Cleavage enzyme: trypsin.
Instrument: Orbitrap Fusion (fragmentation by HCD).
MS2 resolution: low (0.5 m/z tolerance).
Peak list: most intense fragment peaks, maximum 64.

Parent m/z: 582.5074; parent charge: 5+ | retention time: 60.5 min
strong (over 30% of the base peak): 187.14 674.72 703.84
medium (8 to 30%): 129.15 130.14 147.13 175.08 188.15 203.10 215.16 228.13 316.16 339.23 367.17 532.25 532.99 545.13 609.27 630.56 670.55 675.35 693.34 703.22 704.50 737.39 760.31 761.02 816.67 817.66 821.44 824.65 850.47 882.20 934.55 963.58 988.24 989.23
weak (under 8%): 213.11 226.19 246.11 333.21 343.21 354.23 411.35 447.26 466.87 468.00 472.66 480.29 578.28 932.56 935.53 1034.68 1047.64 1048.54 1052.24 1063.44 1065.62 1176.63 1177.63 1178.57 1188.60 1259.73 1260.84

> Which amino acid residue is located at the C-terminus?
Lysine, written K.

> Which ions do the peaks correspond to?
147.13: y1 +K
246.11: y2 +V
333.21: y3 +S
447.26: y4 +N
578.28: y5 +M
693.34: y6 +D
821.44: y7 +K
411.35: y7++
1047.64: y9 +IL
1176.63: y10 +E
816.67: y14++
882.20: y15++ +M
1052.24: y18++ +KPD
215.16: b2 +TL
129.15: y1-H2O
228.13: y2-H2O
316.16: y3-NH3
675.35: y6-H2O
1259.73: b12-H2O
187.14: a2
934.55: y8 or b9
988.24: y17++ or b18++
1048.54: y9 isotope
1177.63: y10 isotope
1260.84: b12-H2O isotope

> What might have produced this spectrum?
{"TLATGHPKKPDMPNMLEILKDMNSVK": "98%"}

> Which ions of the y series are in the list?
y1, y2, y3, y4, y5, y6, y7, y9, y10, y14, y15 and y18.

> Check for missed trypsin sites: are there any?
Missed after K8 and K20; count 2.

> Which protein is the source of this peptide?
Mitochondrial fission regulator 1 (Mtfr1, Q99MB2), residues 222 to 247.

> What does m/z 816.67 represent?
m/z 816.67: y14++, the last 14 residues (PNMLEILKDMNSVK), charge 2+.